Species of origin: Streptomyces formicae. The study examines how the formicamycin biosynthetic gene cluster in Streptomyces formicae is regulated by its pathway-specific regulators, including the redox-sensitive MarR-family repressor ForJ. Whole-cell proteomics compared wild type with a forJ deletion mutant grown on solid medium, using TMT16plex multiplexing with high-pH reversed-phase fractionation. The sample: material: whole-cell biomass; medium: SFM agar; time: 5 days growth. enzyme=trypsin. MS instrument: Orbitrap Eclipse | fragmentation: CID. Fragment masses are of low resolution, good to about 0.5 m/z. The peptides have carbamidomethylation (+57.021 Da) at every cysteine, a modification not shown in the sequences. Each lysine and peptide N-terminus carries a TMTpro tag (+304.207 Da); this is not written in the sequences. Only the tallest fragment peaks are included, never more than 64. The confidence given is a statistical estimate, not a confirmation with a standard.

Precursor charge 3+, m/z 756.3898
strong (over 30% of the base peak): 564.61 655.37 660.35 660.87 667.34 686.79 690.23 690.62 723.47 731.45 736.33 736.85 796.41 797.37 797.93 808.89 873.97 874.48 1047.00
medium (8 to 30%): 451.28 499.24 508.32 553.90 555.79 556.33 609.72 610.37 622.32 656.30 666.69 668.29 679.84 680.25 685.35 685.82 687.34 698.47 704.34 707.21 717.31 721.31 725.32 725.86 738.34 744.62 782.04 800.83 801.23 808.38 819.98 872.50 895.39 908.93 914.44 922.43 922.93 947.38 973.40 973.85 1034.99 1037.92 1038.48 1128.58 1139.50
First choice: YIGEFTLDEVEPFTFR
Confidence: 90%
Modifications: only the fixed ones
Molecular formula: C101[13C]7H156N20[15N]2O31
Precursor mass error: -0.3 ppm
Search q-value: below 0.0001
Protein match: ScoMcrA-like SRA domain-containing protein (KY5_3019c, A0A291Q969)
Location: 84-99
Species: Streptomyces formicae
Precursor neutral mass: 2266.148 Da
Ion assignments:
667.34: y5
796.41: y6
895.39: y7
1139.50: y9
914.44: b5
1128.58: b7
622.32: b8^2
686.79: b9^2
736.33: b10^2
800.83: b11^2
922.93: b13^2
973.40: b14^2
1047.00: b15^2
610.37: a3
668.29: y5 13C